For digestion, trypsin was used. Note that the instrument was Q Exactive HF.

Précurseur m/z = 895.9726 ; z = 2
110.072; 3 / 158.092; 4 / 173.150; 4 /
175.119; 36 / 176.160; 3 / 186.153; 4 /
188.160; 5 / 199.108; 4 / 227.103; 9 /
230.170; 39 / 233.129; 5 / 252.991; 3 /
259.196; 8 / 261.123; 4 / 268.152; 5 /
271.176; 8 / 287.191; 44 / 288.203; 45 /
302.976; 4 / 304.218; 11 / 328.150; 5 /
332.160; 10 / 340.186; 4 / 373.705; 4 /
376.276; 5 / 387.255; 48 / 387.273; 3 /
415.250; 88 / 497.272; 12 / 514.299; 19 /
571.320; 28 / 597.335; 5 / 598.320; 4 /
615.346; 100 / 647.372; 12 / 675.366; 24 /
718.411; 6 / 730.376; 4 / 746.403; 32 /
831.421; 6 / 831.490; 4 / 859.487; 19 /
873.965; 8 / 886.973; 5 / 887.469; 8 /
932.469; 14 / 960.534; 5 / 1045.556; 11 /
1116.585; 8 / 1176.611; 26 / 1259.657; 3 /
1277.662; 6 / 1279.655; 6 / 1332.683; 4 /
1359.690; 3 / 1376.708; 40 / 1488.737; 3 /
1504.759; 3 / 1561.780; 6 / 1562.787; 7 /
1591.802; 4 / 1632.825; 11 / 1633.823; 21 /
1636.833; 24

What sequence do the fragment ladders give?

Precursor record: m/z 895.9726 | charge 2+ | neutral mass 1789.931 Da.

The y ions, taken from the C-terminus, build up from water plus a proton (19.018):
y1 175.119: +156.101 = R
y2 288.203: +113.084 = L/I
y4 514.299: +226.096 = a gap that could be E + P
y5 615.346: +101.047 = T
y6 730.376: +115.030 = D
y7 831.421: +101.045 = T
y8 932.469: +101.048 = T
y9 1045.556: +113.087 = L/I
y10 1116.585: +71.029 = A
y11 1279.655: +163.070 = Y
y12 1376.708: +97.053 = P
y13 1504.759: +128.051 = Q
Delta (MH+ - last y): 286.18 = G with the terminal +229.16

Take a proton (1.007) as the start and read the b series from the N-terminus:
b1 287.191: +286.184 = G with the terminal +229.16
b2 415.250: +128.059 = Q
b4 675.366: +260.116 = a gap that could be L/I + M(+15.99), or P + Y
b5 746.403: +71.037 = A
b6 859.487: +113.084 = L/I
b7 960.534: +101.047 = T
b9 1176.611: +216.077 = a gap that could be C + L/I, or D + T, or E + S
b10 1277.662: +101.051 = T

The steps fix [+229.1629]-GQPYALTTDT(226.096 Da)LR, where a mass stands for residues that they leave open. Each L may be isoleucine.

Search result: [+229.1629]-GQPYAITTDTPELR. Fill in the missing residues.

226.096: PE, 226.095 by calculation
The whole peptide comes to 1789.941 Da, against 1789.931 measured.

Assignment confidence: confident
Peak identities: y(1) at 175.119; y(2) at 288.203; y(4) at 514.299; y(5) at 615.346; y(6) at 730.376; y(7) at 831.421; y(8) at 932.469; y(9) at 1045.556; y(10) at 1116.585; y(11) at 1279.655; y(12) at 1376.708; y(13) at 1504.759; b(1) at 287.191; b(2) at 415.250; b(4) at 675.366; b(5) at 746.403; b(6) at 859.487; b(7) at 960.534; b(9) at 1176.611; b(10) at 1277.662; y(1)-NH3 at 158.092; y(2)-NH3 at 271.176; y(4)-NH3 at 497.272; y(5)-H2O at 597.335; y(5)-NH3 at 598.320; y(12)-NH3 at 1359.690; b(10)-H2O at 1259.657; a(1) at 259.196; a(2) at 387.255; a(4) at 647.372; a(5) at 718.411; a(6) at 831.490; precursor-H2O 2+ at 886.973; precursor-NH3 2+ at 887.469; int. TP at 199.108; int. PE at 227.103; int. PY-CO at 233.129; int. PY at 261.123; int. TPE at 328.150; int. PYA at 332.160; int. PEL at 340.186; whole tag at 230.170